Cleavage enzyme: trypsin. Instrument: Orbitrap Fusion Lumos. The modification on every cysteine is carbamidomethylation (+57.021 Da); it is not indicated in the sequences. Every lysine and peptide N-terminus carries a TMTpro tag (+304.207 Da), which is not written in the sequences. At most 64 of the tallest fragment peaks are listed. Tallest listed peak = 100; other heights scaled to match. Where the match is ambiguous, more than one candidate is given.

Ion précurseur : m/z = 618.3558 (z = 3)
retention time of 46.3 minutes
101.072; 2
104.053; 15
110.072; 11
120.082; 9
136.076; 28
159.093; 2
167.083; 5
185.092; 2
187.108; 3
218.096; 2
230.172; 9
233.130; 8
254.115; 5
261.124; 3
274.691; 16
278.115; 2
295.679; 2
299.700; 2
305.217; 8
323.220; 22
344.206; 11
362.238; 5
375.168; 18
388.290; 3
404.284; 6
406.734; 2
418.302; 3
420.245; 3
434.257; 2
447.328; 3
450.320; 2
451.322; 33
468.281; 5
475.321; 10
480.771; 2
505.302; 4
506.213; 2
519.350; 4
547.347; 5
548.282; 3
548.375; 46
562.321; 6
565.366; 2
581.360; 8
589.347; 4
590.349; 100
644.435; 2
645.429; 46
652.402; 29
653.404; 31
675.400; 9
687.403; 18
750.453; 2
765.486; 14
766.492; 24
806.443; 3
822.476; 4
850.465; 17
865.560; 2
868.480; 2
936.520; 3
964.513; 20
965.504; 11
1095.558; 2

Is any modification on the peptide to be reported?
No, there is none to report.

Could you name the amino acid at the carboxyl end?
Lysine, i.e. K.

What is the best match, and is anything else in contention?
GLDPYNMLPPK - 99%

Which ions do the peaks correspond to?
| m/z | ion |
|---|---|
| 451.322 | y1 |
| 548.375 | y2 |
| 274.691 | y2^2 |
| 645.429 | y3 |
| 323.220 | y3^2 |
| 362.238 | b1 |
| 475.321 | b2 |
| 590.349 | b3 |
| 687.403 | b4 |
| 850.465 | b5 |
| 964.513 | b6 |
| 1095.558 | b7 |
| 447.328 | a2 |
| 822.476 | a5 |
| 936.520 | a6 |
| 233.130 | internal PY-CO |
| 261.124 | internal PY |
| 278.115 | internal YN |
| 375.168 | internal PYN |
| 506.213 | internal PYNM |
| 104.053 | imm M |
| 136.076 | imm Y |
| 305.217 | tag ion |